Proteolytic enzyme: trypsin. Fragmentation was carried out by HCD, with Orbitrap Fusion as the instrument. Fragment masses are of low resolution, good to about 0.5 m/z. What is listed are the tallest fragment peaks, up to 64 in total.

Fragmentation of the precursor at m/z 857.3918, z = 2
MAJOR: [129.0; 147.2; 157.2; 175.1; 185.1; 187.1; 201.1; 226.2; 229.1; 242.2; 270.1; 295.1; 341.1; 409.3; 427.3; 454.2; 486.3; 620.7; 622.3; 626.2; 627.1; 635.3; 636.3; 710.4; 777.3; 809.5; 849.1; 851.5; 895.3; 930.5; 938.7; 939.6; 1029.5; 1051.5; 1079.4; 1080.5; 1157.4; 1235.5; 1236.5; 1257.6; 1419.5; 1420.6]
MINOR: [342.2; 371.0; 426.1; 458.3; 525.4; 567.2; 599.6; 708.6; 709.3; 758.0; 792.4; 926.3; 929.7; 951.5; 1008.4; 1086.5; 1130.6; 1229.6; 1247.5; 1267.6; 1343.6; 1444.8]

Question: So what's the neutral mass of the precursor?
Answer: By the relation M = (m/z − 1.00728) × 2, M is 1712.769 Da.

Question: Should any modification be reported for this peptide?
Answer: No reportable modification.

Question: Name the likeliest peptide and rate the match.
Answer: LAGEGEAGEHGAPAGDLY [firm]

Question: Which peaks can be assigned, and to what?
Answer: 1079.4: b12, 635.3: y6, 1029.5: y10, 185.1: b2, 1419.5: b16, 710.4: b16++, 1080.5: b12 13C, 157.2: a2, 1420.6: b16 13C, 242.2: b3, 295.1: y2, 1157.4: y12, 1051.5: a12, 1229.6: b14-H2O, 1008.4: b11, 1343.6: y14, 951.5: b10, 1247.5: b14, 1086.5: y11, 371.0: b4

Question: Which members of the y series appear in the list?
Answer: y2, y6, y10, y11, y12 and y14.

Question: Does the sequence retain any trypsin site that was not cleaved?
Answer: Zero missed sites.